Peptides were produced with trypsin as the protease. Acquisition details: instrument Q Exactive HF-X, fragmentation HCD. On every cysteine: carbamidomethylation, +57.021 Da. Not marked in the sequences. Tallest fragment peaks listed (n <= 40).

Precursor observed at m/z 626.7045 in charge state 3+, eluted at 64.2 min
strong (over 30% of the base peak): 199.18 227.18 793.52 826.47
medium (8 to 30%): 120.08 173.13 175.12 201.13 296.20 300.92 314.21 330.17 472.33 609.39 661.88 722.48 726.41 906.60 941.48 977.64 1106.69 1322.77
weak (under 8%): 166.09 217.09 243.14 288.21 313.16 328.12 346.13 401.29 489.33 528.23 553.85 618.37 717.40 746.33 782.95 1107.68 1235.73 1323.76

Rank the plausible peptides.
1. LISLESEEALALHALLR - very high, 99%

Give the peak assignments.
199.18 = a2 | 826.47 = y15 2+ | 227.18 = b2 | 793.52 = y7 | 609.39 = y5 | 173.13 = internal-IS-CO | 201.13 = internal-IS | 726.41 = y13 2+ | 722.48 = y6 | 906.60 = y8 | 661.88 = y12 2+ | 977.64 = y9 | 472.33 = y4 | 1106.69 = y10 | 314.21 = b3 | 296.20 = b3-H2O | 175.12 = y1 | 1322.77 = y12 | 330.17 = internal-SLE | 782.95 = y14 2+ | 217.09 = internal-ES | 717.40 = y13-H2O 2+ | 401.29 = y3 | 346.13 = internal-ESE | 243.14 = internal-LE | 288.21 = y2 | 1235.73 = y11 | 553.85 = y10 2+ | 328.12 = internal-ESE-H2O | 618.37 = y11 2+ | 489.33 = y9 2+

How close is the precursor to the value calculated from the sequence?
Calculated m/z 626.6947 implies an error of +15.7 ppm.

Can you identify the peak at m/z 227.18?
The peak at m/z 227.18 is the ion b2, which here means the first 2 residues (LI), charge 1+.

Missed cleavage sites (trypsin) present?
Zero missed sites.

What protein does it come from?
ATP-dependent helicase (CNY62_12670, A0A291C135, Brochothrix thermosphacta), residues 509 to 525 (shared; other genes: 1).